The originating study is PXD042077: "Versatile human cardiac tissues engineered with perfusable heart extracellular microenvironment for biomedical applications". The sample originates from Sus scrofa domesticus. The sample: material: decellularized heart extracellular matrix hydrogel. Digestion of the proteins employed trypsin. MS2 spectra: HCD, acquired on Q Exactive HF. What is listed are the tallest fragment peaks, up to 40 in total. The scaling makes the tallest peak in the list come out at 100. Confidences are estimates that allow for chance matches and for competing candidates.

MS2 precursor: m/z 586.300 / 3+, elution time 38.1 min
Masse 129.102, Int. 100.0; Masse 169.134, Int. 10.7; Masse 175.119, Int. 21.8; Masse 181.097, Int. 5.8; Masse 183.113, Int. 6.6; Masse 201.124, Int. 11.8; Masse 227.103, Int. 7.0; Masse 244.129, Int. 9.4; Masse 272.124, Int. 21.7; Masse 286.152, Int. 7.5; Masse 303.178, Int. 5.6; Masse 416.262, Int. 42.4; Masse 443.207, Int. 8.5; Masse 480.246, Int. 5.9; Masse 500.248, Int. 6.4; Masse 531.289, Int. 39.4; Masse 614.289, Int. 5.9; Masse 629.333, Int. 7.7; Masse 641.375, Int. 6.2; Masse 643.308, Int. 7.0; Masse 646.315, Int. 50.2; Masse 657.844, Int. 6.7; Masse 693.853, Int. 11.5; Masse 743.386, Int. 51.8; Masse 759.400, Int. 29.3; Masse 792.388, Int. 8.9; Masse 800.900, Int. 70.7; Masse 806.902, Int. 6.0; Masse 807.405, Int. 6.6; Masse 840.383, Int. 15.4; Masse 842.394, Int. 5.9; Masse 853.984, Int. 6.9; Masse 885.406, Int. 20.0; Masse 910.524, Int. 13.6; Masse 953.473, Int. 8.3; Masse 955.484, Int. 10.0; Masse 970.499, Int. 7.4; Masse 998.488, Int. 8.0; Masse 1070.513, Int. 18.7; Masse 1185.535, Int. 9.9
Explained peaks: y1 (175.12), y2 (303.18), y3 (416.26), y4 (531.29), y5 (646.32), y6 (759.40), y10^2+ (629.33), y11^2+ (693.85), y12^2+ (743.39), y13^2+ (800.90), b2 (272.12), b7 (885.41), b7^2+ (443.21), b8 (998.49), y2-NH3 (286.15), y13-NH3^2+ (792.39), a1 (129.10), a2 (244.13), a8 (970.50), int. DVER (500.25)
Top hit: (cam)-VDVERDNLLDDLQR
Certainty: high
Modified residues: carbamidomethylation on the N-terminus
Explained intensity: 75%
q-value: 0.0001
Measured neutral mass: 1755.878 Da